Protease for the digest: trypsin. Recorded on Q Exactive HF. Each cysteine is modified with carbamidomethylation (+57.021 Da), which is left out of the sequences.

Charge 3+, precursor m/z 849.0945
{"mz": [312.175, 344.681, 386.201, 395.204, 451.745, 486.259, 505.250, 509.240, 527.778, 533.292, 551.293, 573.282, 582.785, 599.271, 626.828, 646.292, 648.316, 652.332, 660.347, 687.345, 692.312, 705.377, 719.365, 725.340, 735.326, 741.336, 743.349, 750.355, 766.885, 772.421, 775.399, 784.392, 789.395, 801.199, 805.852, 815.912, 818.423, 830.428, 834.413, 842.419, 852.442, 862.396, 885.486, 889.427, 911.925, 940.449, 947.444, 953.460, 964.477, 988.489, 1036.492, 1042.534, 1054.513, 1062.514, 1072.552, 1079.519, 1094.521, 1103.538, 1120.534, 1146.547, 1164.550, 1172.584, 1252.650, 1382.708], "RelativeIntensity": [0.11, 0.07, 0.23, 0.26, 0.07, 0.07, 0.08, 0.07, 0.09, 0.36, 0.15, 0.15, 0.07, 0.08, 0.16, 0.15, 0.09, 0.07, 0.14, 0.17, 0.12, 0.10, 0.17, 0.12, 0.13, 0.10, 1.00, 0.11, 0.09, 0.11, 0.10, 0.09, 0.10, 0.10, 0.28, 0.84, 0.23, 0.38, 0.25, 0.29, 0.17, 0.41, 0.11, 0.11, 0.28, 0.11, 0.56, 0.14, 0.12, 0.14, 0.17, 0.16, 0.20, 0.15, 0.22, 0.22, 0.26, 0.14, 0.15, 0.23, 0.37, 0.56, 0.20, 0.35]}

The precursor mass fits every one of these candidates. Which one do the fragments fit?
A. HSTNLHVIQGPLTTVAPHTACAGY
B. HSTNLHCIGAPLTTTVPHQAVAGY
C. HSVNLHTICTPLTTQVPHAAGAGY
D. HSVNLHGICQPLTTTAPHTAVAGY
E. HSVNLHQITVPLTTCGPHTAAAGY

Answer: C
Ion types: b and y; matched: 3 for A, 3 for B, 15 for C, 5 for D and 3 for E.

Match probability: 0.99
Fragment ions: y8 743.349, y12 1172.584, b5-H2O 533.292, y14 1382.708, y9 842.419, b7++ 395.204, b10-NH3 1146.547, b7-H2O++ 386.201, y20++ 1054.513, b12++ 687.345, b15++ 852.442, b10-H2O++ 573.282, b5 551.293, b9 1062.514, y7 646.292, y10-NH3 953.460, b7 789.395, internal PHAAGA 505.250, b6++ 344.681, b8++ 451.745, y6 509.240